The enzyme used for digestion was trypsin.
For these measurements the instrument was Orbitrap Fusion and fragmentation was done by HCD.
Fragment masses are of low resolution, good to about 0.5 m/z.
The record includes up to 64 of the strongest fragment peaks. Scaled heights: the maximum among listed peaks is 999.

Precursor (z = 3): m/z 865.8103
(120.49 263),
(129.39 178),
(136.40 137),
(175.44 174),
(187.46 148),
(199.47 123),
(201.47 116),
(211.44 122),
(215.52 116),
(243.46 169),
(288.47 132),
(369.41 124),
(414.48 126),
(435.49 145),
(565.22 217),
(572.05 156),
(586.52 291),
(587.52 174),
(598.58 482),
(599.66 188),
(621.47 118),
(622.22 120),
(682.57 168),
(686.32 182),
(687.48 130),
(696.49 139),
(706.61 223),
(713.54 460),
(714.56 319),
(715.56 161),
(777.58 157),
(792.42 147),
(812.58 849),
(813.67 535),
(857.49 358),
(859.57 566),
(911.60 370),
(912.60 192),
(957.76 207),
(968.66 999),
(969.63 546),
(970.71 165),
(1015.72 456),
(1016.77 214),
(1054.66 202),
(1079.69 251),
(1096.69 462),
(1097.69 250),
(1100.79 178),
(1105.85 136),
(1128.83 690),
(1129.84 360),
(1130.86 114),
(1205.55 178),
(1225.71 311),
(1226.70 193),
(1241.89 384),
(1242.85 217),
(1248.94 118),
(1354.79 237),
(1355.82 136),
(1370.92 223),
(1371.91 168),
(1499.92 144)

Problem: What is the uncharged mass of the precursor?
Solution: Subtract 1.00728 from the m/z and multiply the result by 3: 2594.409 Da.

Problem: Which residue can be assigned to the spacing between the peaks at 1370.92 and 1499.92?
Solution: Gap 129.00: glutamate (E), residue mass 129.04.

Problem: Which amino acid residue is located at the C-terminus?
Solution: It is arginine (R).

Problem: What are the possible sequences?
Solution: VSSIYRVPLLLEEQGVVDYFLR
Reliability: confident
Not ruled out: -

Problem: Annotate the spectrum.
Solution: 288.47: y2, 435.49: y3, 598.58: y4, 713.54: y5, 812.58: y6, 911.60: y7, 968.66: y8, 1096.69: y9, 1225.71: y10, 1354.79: y11, 1205.55: y20 2+, 1248.94: y21 2+, 706.61: b6, 1015.72: b9, 1128.83: b10, 565.22: b10 2+, 1241.89: b11, 621.47: b11 2+, 1370.92: b12, 686.32: b12 2+, 1499.92: b13, 696.49: y5-NH3, 1079.69: y9-NH3, 369.41: b4-H2O, 777.58: a7, 1100.79: a10, 599.66: y4 M+1, 813.67: y6 M+1, 912.60: y7 M+1, 969.63: y8 M+1, 1016.77: b9 M+1, 1097.69: y9 M+1, 1129.84: b10 M+1, 1226.70: y10 M+1, 1242.85: b11 M+1, 1355.82: y11 M+1, 1371.91: b12 M+1